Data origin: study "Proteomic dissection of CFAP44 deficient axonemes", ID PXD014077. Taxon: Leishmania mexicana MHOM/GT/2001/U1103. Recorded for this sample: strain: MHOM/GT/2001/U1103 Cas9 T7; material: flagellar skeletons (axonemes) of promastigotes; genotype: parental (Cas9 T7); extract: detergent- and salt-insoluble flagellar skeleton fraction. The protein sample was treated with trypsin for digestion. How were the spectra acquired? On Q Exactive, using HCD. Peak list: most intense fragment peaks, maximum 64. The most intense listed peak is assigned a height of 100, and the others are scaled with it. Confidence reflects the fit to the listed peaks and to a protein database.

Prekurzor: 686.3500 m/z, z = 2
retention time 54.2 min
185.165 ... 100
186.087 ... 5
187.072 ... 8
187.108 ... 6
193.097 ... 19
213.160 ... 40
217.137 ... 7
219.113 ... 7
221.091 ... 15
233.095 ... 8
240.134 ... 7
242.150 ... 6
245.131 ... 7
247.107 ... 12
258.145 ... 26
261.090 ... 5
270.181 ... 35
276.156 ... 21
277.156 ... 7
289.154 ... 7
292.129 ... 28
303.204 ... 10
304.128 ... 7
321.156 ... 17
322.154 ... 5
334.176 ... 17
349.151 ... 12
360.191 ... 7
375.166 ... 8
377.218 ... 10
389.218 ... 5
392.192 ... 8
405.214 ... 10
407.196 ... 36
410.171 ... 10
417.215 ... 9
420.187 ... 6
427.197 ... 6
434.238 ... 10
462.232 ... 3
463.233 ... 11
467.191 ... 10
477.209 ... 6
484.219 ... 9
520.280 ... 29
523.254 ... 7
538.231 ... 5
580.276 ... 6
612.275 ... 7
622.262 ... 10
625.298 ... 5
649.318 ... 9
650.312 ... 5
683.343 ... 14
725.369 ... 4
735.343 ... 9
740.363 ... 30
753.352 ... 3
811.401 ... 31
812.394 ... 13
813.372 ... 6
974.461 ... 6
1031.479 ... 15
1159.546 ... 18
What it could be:
1. VLGAGYAGYLMEK	0.99
Formula: C63H98N14O18S
Calculated monoisotopic mass: 1370.6904 Da
Precursor mass error: -3.6 ppm
Cleavages seen: 10 of 12
Observed mass: 1370.685 Da
Residues the ladder does not order: V1-L2, E12-K13
Peaks accounted for:
276.156  y2
407.196  y3
520.280  y4
683.343  y5
740.363  y6
811.401  y7
974.461  y8
1031.479  y9
1159.546  y11
580.276  y11^2+
213.160  b2
270.181  b3
258.145  y2-18
185.165  a2
186.087  int. GAG
193.097  int. GY-28
217.137  int. LM-28
221.091  int. GY
233.095  int. ME-28
242.150  int. LGA
245.131  int. LM
261.090  int. ME
277.156  int. YL
292.129  int. AGY
334.176  int. GYL
349.151  int. GAGY
405.214  int. AGYL